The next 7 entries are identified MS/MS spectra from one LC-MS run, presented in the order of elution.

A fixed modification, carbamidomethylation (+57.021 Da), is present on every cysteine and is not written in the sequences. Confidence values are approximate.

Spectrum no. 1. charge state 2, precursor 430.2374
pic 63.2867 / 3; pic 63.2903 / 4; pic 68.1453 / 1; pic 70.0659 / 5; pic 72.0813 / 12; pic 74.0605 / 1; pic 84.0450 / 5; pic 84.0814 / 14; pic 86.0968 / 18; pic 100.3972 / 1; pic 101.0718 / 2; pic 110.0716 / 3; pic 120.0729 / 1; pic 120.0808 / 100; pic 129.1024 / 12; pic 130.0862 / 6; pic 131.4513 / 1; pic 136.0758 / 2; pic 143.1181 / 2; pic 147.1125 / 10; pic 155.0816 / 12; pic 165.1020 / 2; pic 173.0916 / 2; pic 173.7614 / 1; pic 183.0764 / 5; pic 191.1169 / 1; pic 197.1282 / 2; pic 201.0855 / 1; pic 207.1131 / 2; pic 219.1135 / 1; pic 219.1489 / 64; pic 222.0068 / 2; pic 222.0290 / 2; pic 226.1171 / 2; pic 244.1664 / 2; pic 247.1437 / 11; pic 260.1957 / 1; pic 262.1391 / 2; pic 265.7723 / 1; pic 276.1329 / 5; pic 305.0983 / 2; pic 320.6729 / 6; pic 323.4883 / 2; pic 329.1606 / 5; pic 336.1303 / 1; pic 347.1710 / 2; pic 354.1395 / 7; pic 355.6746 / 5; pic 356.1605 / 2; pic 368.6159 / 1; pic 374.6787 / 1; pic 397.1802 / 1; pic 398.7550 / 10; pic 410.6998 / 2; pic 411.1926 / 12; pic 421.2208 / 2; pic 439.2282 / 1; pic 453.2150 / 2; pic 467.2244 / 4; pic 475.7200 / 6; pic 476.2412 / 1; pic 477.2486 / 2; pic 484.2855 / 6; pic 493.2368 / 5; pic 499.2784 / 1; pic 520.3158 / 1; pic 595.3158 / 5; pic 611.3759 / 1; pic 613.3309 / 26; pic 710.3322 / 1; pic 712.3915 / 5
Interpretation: FVESHLK
ID confidence: high
Modifications: none | Formula: C40H62N10O11 | Mass error: +0.3 ppm
Ion assignments: 120.08 [Imm-F]; 219.15 [a2]; 613.33 [y5]; 86.10 [Imm-L/I]; 84.08 [Imm-K-NH3]; 72.08 [Imm-V]; 129.10 [y1-H2O]; 247.14 [b2]; 147.11 [y1]; 354.14 [internal-ESH]; 130.09 [y1-NH3]; 484.29 [y4]; 712.39 [y6]; 595.32 [y5-H2O]; 84.05 [Imm-E-H2O]; 467.22 [internal-ESHL]; 110.07 [Imm-H]; 260.20 [y2]; 336.13 [internal-ESH-H2O]

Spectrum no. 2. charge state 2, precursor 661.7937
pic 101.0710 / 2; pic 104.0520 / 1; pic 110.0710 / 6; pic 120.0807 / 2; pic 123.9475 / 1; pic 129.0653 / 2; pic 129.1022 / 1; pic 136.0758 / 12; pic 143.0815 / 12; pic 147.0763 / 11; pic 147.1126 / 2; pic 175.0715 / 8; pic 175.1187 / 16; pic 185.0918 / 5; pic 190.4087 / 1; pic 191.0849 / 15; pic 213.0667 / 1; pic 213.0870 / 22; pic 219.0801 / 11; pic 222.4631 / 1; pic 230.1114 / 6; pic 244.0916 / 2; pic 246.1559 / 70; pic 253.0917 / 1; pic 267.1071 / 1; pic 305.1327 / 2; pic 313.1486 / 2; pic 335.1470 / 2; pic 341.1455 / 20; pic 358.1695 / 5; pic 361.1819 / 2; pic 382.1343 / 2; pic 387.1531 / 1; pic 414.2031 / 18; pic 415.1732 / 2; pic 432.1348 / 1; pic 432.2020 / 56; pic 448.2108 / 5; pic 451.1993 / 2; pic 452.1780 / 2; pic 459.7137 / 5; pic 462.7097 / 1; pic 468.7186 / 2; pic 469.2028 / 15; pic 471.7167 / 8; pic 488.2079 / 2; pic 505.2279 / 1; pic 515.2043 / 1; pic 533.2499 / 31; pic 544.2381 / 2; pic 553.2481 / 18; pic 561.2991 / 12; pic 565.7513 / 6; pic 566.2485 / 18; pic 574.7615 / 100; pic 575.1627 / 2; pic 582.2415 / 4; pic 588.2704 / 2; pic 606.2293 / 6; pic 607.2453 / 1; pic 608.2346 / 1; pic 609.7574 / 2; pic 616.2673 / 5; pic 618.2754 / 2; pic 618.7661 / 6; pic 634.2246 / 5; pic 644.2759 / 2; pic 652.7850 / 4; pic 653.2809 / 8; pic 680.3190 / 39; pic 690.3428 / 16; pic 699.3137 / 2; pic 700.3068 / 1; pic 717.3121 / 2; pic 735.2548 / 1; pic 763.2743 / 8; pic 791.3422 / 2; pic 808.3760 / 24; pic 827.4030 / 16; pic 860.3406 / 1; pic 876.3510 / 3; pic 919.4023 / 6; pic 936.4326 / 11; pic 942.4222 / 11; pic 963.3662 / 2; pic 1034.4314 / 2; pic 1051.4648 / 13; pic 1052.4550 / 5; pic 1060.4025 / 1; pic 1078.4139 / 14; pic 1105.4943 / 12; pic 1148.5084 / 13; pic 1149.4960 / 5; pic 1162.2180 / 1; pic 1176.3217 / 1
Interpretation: SSPDQQFTPCR
ID confidence: very high
Modifications: only the fixed ones | Formula: C54H83N17O20S | Mass error: +0.6 ppm
Ion assignments: 574.76 [y9++]; 432.20 [y3]; 680.32 [y5]; 533.25 [y4]; 808.38 [y6]; 213.09 [internal-PD]; 341.15 [internal-PDQ]; 566.25 [y9-NH3++]; 175.12 [y1]; 469.20 [internal-PDQQ]; 1148.51 [y9]; 1051.46 [y8]; 936.43 [y7]; 147.08 [a2]; 175.07 [b2]; 653.28 [precursor-NH3++]; 565.75 [y9-H2O++]; 919.40 [y7-NH3]; 459.71 [y7-H2O++]; 185.09 [internal-SP]; 616.27 [internal-PDQQF]; 652.79 [precursor-H2O++]; 415.17 [y3-NH3]; 468.72 [y7++]; 335.15 [y2]; 244.09 [internal-DQ]; 618.28 [y10++]; 101.07 [Imm-Q]; 1034.43 [y8-NH3]; 791.34 [y6-NH3]; 120.08 [Imm-F]; 609.76 [y10-NH3++]; 515.20 [b5]; 387.15 [b4]
Further peaks fit a co-eluting peptide: SMYDHELSDAR/2 at m/z 662.29, with 219.08 [b2]; 246.16 [y2]; 361.18 [y3]; 448.21 [y4]; 561.30 [y5]; 634.22 [b5]; 690.34 [y6]; 763.27 [b6]; 827.40 [y7]; 876.35 [b7]; 942.42 [y8]; 1078.41 [b9]; 1105.49 [y9]

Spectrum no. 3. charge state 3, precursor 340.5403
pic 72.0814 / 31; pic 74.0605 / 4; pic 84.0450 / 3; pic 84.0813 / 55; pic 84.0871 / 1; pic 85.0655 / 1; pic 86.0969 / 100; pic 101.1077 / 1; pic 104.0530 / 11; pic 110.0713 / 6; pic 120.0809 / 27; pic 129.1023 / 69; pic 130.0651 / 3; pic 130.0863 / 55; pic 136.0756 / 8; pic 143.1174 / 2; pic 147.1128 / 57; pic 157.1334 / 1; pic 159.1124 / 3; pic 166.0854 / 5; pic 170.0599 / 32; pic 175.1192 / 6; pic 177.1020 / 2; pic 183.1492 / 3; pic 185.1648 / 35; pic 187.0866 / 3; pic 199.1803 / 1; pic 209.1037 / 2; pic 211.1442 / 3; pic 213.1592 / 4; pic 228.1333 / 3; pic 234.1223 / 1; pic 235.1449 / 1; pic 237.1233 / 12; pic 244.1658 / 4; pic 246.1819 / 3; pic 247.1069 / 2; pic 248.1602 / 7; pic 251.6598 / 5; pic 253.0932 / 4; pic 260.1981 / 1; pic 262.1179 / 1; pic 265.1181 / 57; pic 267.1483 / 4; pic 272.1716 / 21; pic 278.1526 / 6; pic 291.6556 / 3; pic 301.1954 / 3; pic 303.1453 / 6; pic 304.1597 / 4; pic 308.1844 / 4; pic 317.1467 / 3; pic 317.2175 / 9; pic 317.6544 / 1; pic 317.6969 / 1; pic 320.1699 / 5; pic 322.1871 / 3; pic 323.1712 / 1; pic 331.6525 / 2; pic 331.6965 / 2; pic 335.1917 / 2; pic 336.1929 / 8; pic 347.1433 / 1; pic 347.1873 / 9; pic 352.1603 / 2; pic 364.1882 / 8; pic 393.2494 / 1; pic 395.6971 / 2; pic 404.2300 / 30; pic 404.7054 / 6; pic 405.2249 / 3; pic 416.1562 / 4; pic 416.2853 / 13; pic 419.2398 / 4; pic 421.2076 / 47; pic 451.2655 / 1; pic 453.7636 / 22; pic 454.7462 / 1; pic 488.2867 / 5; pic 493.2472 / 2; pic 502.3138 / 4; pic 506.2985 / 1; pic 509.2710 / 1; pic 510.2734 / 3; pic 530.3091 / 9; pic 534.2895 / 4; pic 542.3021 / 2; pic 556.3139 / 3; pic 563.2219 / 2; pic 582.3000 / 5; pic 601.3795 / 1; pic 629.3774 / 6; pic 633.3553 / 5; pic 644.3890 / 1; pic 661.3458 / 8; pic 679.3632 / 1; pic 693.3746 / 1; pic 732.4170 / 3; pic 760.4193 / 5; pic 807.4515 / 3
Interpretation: LVYRPLMK
ID confidence: very high
Modifications: none | Formula: C48H82N12O10S | Mass error: -0.7 ppm
Ion assignments: 86.10 [Imm-L/I]; 129.10 [y1-H2O]; 147.11 [y1]; 130.09 [y1-NH3]; 84.08 [Imm-K-NH3]; 185.16 [a2]; 72.08 [Imm-V]; 404.23 [y6++]; 453.76 [y7++]; 104.05 [Imm-M]; 530.31 [internal-YRPL]; 136.08 [Imm-Y]; 278.15 [y2]; 629.38 [b5]; 488.29 [y4]; 213.16 [b2]; 74.06 [y1++]; 419.24 [internal-VYR]; 807.45 [y6]; 644.39 [y5]; 101.11 [Imm-K]; 601.38 [a5]

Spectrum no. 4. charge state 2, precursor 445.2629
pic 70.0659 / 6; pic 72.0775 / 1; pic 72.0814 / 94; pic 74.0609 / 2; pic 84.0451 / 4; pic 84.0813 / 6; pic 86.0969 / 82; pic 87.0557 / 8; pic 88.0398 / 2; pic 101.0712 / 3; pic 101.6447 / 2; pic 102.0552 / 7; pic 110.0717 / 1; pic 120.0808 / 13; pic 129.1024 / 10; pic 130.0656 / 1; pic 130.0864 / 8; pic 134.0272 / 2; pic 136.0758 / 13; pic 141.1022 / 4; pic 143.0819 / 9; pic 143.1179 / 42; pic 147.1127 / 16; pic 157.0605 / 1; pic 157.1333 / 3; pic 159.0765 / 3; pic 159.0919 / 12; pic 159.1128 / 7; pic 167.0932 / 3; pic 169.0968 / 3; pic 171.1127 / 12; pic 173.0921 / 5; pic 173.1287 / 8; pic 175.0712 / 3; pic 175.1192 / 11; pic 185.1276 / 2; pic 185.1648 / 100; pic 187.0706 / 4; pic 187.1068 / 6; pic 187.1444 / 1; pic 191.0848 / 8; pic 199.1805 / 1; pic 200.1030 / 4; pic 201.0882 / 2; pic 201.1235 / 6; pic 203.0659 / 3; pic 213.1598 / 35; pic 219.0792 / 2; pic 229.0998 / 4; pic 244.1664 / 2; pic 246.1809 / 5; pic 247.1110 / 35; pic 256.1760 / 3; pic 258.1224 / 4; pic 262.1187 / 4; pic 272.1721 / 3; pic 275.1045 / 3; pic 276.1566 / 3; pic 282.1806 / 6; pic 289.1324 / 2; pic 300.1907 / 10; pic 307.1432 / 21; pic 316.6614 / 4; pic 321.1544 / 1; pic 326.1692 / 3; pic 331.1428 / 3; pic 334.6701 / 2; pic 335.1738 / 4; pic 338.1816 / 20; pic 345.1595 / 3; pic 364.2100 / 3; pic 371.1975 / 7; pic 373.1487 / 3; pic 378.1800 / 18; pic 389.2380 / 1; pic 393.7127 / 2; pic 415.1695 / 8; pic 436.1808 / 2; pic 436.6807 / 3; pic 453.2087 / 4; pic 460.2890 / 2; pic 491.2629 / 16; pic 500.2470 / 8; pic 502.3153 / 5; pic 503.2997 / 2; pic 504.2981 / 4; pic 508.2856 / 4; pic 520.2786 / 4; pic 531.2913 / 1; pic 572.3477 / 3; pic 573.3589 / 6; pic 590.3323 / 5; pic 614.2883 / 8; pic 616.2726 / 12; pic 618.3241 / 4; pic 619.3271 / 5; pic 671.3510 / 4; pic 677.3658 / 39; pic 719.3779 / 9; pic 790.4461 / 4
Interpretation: VLSVLACK
ID confidence: very high
Modifications: only the fixed ones | Formula: C39H72N10O11S | Mass error: +1.1 ppm
Ion assignments: 185.16 [a2]; 72.08 [Imm-V]; 86.10 [Imm-L/I]; 677.37 [y6]; 213.16 [b2]; 307.14 [y2]; 378.18 [y3]; 147.11 [y1]; 491.26 [y4]; 129.10 [y1-H2O]; 300.19 [b3]; 173.13 [internal-LS-CO]; 130.09 [y1-NH3]; 159.11 [internal-SV-CO]; 201.12 [internal-LS]; 84.08 [Imm-K-NH3]; 282.18 [b3-H2O]; 187.11 [internal-SV]; 590.33 [y5]; 790.45 [y7]; 157.13 [internal-LA-CO]; 345.16 [internal-LAC]; 169.10 [internal-SV-H2O]; 185.13 [internal-LA]; 289.13 [y2-H2O]
Further peaks fit a co-eluting peptide: RVDENVDAWVK/3 at m/z 444.23, with 246.18 [y2]; 256.18 [b2]; 500.25 [b4]; 503.30 [y4]; 614.29 [b5]; 618.32 [y5]

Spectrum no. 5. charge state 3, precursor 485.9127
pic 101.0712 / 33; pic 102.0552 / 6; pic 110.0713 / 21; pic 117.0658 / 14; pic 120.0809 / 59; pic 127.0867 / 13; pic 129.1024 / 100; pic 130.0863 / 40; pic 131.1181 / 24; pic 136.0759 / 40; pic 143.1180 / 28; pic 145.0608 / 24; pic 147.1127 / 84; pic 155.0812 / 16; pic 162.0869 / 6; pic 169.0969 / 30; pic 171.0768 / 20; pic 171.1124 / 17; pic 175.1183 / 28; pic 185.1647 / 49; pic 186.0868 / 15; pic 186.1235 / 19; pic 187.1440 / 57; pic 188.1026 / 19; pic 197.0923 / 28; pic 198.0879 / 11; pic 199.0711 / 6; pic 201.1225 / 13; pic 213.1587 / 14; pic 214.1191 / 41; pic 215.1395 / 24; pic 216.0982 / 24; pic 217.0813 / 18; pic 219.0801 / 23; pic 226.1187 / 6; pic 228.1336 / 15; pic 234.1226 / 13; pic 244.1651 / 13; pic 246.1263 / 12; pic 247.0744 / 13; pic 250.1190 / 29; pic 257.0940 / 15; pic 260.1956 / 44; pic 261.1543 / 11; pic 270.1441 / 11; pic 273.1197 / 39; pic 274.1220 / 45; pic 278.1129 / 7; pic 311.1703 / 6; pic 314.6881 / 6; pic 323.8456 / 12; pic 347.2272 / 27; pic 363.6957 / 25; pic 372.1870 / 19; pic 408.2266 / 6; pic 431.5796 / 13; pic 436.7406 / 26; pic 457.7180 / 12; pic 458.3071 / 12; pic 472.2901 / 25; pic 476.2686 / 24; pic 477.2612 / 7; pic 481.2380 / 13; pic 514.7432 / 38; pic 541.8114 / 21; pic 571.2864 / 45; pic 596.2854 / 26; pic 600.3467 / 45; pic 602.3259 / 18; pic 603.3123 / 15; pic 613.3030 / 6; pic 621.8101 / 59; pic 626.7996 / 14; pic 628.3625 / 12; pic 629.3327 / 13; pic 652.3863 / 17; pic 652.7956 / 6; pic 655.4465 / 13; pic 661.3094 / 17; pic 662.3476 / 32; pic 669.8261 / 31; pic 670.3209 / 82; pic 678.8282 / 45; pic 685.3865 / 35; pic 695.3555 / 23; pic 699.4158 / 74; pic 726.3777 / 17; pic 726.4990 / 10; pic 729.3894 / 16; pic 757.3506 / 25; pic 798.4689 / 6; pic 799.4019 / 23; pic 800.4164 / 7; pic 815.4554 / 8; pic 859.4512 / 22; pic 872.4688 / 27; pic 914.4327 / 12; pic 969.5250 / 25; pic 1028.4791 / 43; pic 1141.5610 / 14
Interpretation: VNTLNDHWESLK
ID confidence: very high
Modifications: none | Formula: C64H98N18O21 | Mass error: +0.6 ppm
Ion assignments: 129.10 [y1-H2O]; 147.11 [y1]; 670.32 [y11-NH3++]; 621.81 [y10++]; 678.83 [y11++]; 571.29 [y9++]; 260.20 [y2]; 1028.48 [y8]; 214.12 [b2]; 130.09 [y1-NH3]; 514.74 [y8++]; 662.35 [y5]; 669.83 [y11-H2O++]; 197.09 [b2-NH3]; 347.23 [y3]; 476.27 [y4]; 799.40 [y6]; 110.07 [Imm-H]; 186.12 [a2]; 1141.56 [y9]; 914.43 [y7]; 457.72 [y7++]; 613.30 [y10-NH3++]; 102.06 [Imm-E]
Further peaks fit a co-eluting peptide: SGQVIPGYGHAVLR/3 at m/z 485.27, with 145.06 [b2]; 175.12 [y1]; 273.12 [b3]; 372.19 [b4]; 458.31 [y4]; 652.39 [y6]; 872.47 [y8]; 969.53 [y9]

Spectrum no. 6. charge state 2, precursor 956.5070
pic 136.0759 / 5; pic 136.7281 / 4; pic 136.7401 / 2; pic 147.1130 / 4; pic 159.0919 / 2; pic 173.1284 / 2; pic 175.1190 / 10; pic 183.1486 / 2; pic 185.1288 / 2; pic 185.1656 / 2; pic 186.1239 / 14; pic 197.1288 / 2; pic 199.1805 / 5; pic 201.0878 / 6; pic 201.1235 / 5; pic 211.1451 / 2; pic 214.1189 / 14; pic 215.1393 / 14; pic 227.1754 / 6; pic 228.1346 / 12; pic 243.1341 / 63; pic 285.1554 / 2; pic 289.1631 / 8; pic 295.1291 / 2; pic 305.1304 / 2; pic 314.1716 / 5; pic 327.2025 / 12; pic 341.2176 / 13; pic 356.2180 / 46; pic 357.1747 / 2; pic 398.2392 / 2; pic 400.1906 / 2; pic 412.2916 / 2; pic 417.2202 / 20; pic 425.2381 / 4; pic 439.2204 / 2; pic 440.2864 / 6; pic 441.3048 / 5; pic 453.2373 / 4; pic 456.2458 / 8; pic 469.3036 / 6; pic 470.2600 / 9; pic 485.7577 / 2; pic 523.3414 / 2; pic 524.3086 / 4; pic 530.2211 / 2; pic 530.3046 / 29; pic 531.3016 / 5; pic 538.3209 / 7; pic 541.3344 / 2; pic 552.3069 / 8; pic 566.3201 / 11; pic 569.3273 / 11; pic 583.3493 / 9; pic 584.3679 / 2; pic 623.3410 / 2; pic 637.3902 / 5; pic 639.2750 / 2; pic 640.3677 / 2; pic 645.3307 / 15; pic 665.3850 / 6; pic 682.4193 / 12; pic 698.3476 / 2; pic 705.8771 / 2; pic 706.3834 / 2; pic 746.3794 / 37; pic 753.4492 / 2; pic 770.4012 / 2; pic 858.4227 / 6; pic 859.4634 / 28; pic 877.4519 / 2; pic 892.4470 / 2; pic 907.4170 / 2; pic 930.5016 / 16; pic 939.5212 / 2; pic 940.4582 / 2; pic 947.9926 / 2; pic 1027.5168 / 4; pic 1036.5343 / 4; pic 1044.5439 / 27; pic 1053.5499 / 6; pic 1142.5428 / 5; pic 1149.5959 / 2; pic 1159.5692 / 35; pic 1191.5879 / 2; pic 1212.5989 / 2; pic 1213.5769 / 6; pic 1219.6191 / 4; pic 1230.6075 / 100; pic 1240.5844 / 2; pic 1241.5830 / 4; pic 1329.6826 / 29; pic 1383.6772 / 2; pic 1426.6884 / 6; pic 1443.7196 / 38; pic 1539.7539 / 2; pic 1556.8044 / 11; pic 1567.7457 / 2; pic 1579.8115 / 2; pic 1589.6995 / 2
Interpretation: LEILNVADNAITDIQNR
ID confidence: very high
Modifications: none | Formula: C81H138N24O29 | Mass error: -3.5 ppm
Ion assignments: 1230.61 [y11]; 243.13 [b2]; 356.22 [b3]; 1443.72 [y13]; 746.38 [y6]; 1159.57 [y10]; 530.30 [y4]; 1329.68 [y12]; 859.46 [y7]; 1044.54 [y9]; 417.22 [y3]; 930.50 [y8]; 645.33 [y5]; 186.12 [internal-NV-CO]; 215.14 [a2]; 214.12 [internal-NV]; 341.22 [internal-ILN]; 228.13 [internal-LN]; 327.20 [internal-LNV]; 682.42 [b6]; 566.32 [b5-NH3]; 1556.80 [y14]; 175.12 [y1]; 583.35 [b5]; 470.26 [internal-EILN]; 289.16 [y2]; 469.30 [b4]; 1426.69 [y13-NH3]; 440.29 [internal-ILNV]; 1053.55 [b10]; 1213.58 [y11-NH3]; 227.18 [internal-IL]; 665.39 [b6-NH3]; 199.18 [internal-IL-CO]; 1142.54 [y10-NH3]; 441.30 [a4]; 1027.52 [y9-NH3]; 1036.53 [b10-NH3]; 400.19 [y3-NH3]; 357.17 [internal-DIQ]; 285.16 [internal-NVA]; 753.45 [b7]; 398.24 [internal-LNVA]; 1212.60 [y11-H2O]; 947.99 [precursor-NH3++]; 185.13 [internal-AI]

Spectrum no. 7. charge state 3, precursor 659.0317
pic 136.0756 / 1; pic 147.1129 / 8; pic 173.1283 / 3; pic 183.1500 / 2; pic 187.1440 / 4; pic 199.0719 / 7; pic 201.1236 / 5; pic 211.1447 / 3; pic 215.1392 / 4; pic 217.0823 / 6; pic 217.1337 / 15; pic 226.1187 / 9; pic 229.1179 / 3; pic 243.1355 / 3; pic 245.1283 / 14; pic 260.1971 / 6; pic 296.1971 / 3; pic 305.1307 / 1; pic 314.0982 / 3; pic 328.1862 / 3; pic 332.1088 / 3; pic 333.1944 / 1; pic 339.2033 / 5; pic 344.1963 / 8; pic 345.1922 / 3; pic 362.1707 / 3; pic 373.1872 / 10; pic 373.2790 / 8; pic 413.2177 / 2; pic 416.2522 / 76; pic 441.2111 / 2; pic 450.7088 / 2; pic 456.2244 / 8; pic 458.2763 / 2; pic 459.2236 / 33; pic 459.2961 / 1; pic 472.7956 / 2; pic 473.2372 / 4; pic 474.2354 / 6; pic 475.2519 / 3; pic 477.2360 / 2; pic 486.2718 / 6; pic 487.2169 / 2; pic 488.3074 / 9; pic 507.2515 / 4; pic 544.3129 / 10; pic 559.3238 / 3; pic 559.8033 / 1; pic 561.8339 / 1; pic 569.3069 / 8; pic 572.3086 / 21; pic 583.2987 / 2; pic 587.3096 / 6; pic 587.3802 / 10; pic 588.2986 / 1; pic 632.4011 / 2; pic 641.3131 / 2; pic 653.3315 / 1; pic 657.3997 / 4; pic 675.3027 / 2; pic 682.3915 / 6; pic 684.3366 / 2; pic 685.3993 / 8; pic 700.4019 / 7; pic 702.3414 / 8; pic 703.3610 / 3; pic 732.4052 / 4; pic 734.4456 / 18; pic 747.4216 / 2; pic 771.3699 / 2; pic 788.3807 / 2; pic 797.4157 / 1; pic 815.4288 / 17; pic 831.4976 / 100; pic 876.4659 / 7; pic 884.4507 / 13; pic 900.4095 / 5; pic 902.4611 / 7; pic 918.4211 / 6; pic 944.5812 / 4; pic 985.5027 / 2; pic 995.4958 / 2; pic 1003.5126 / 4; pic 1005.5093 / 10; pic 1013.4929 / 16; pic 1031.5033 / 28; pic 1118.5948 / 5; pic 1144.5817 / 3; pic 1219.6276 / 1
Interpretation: LPQFTIDSEIPFVDILK
ID confidence: very high
Modifications: none | Formula: C94H147N19O27 | Mass error: +1.0 ppm
Ion assignments: 831.50 [y7]; 416.25 [y7++]; 459.22 [internal-PFVD]; 1031.50 [b9]; 572.31 [internal-PFVDI]; 734.45 [y6]; 815.43 [b7]; 1013.49 [b9-H2O]; 217.13 [internal-PF-CO]; 245.13 [internal-PF]; 884.45 [b8-H2O]; 373.19 [internal-PQF]; 587.38 [y5]; 226.12 [internal-PQ]; 488.31 [y4]; 147.11 [y1]; 702.34 [internal-PQFTID]; 569.31 [b5-H2O]; 344.20 [internal-PFV]; 373.28 [y3]; 700.40 [b6]; 902.46 [b8]; 199.07 [internal-SE-H2O]; 260.20 [y2]; 474.24 [internal-PQFT]; 217.08 [internal-SE]; 486.27 [b4]; 682.39 [b6-H2O]; 339.20 [b3]; 187.14 [y3++]; 1003.51 [a9]; 215.14 [internal-TI]; 944.58 [y8]; 314.10 [internal-DSE-H2O]; 229.12 [internal-ID]; 328.19 [internal-VDI]; 1144.58 [b10]; 362.17 [internal-FVD]; 243.14 [internal-EI]; 211.14 [b2]; 332.11 [internal-DSE]; 475.25 [internal-FVDI]; 183.15 [a2]; 458.28 [a4]; 472.80 [y8++]; 477.24 [internal-FTID]; 797.42 [b7-H2O]
Further peaks fit a co-eluting peptide: VTIEEDGTITIK/2 at m/z 659.86, with 201.12 [b2]; 632.40 [y6]; 747.42 [y7]; 876.47 [y8]; 1005.51 [y9]; 1118.59 [y10]

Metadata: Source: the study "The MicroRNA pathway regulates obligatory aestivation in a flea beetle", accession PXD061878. The biological source of the sample is Psylliodes chrysocephalus. Proteins were proteolysed with trypsin. The measurements used Q Exactive as the mass spectrometer and HCD for fragmentation.